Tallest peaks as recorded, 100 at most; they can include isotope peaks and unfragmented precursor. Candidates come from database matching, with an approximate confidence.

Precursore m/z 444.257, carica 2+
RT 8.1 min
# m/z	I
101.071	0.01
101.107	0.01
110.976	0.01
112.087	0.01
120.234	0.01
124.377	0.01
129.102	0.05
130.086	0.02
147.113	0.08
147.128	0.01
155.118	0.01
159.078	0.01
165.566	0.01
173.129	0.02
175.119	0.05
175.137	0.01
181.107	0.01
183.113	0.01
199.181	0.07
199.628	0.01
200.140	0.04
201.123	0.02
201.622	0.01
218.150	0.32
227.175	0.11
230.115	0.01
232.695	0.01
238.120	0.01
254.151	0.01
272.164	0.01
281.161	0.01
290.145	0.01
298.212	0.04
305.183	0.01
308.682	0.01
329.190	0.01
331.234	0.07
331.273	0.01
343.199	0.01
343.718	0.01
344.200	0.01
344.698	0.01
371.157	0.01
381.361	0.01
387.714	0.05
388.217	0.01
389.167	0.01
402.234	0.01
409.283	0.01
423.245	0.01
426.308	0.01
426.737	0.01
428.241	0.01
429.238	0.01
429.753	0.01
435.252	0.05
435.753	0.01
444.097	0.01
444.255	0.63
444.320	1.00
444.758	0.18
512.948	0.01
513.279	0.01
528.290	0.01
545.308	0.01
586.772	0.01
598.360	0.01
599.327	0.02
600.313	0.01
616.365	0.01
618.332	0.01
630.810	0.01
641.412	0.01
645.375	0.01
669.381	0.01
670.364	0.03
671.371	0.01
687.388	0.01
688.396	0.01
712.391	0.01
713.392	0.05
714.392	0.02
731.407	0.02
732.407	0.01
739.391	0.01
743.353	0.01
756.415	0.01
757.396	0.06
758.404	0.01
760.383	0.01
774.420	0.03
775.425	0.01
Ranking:
1. ISAAVRDR | secure
PTMs: none
Elemental formula: C36H66N14O12
Calculated monoisotopic mass: 886.4985 Da
Intensity explained: 40%
Bond coverage: 6 of 7
Species: Akkermansia muciniphila
Order taken from the database: V5-R6
Ion assignments:
112.087 imm R-NH3
173.129 a2
175.119 y1
183.113 b2-H2O
201.123 b2
230.115 internal-SAA
254.151 b3-H2O
272.164 b3
290.145 y2
308.682 y5 2+
343.199 b4
344.200 y6 2+
344.698 y6 2+ iso1
387.714 y7 2+
388.217 y7 2+ iso1
428.241 y3-H2O
435.252 prec-H2O 2+
435.753 prec-H2O 2+ iso1
444.255 prec 2+
444.758 prec 2+ iso1
528.290 y4-NH3
545.308 y4
598.360 b6
599.327 y5-NH3
669.381 y6-H2O
670.364 y6-NH3
671.371 y6-NH3 iso1
687.388 y6
688.396 y6 iso1
713.392 b7
714.392 b7 iso1
756.415 y7-H2O
757.396 y7-NH3
758.404 y7-NH3 iso1
774.420 y7
775.425 y7 iso1

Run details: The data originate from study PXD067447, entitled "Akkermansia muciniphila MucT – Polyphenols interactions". The analysed material came from Akkermansia muciniphila ATCC BAA-835. Sample details: strain: MucT (ATCC BAA-835); material: cells; medium: basal medium; treatment: vehicle control; time: 21 h. Proteins were proteolysed with trypsin. MS/MS on Orbitrap Exploris 480, fragmentation by HCD.